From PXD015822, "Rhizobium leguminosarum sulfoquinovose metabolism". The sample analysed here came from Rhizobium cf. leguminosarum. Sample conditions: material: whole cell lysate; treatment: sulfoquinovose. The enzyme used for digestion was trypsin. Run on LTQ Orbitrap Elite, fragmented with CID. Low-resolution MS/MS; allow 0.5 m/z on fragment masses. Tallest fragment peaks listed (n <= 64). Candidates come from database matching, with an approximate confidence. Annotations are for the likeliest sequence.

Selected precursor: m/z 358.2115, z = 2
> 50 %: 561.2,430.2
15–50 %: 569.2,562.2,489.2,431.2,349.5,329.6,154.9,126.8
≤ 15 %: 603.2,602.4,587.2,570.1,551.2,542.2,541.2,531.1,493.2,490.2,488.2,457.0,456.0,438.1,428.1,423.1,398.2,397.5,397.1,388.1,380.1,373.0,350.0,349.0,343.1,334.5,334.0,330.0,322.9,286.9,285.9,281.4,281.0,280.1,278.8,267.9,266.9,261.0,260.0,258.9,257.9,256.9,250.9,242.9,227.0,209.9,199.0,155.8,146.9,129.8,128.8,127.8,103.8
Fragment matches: 103.8 [immonium M], 126.8 [a2], 146.9 [y1], 154.9 [b2], 257.9 [a3], 260.0 [y2], 267.9 [b3-H2O], 281.0 [y5²⁺], 285.9 [b3], 329.6 [y6²⁺], 349.0 [p-H2O²⁺], 373.0 [y3], 428.1 [a5], 430.2 [y4], 431.2 [y4 iso1], 456.0 [b5], 457.0 [b5 iso1], 541.2 [a6], 551.2 [b6-H2O], 561.2 [y5], 562.2 [y5 iso1], 569.2 [b6], 570.1 [b6 iso1]
Likeliest peptide: GPMGLLK
Conf.: secure
Theoretical neutral mass: 714.4098 Da; Mass error: -1.9 ppm; Intensity explained: 74%; Bonds covered: 6 of 6; Neutral mass: 714.408 Da; Order not fixed by the main ion series: none